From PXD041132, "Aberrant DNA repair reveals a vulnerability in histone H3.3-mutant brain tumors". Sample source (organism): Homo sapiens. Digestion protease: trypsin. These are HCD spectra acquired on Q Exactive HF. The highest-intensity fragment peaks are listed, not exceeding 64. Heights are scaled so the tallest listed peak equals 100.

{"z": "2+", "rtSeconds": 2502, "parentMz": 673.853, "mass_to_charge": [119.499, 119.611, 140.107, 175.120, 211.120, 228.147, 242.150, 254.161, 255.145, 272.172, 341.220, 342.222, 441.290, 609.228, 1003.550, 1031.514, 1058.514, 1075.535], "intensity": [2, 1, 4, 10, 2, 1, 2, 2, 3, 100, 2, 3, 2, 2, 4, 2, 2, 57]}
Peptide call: ARHFFTVTDPR
Assignment confidence: highly likely, 90%
Bonds covered: 3 of 10
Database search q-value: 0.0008
Source protein: Sideroflexin-3 (SFXN3, Q9BWM7)
Position in protein: 24-34
Taxon: Homo sapiens
Residues the ladder does not order: A1-R2, H3-D9
Fragment annotation: 175.120 y1 | 211.120 b2-NH3 | 228.147 b2 | 254.161 y2-H2O | 255.145 y2-NH3 | 272.172 y2 | 1058.514 b9-NH3 | 1075.535 b9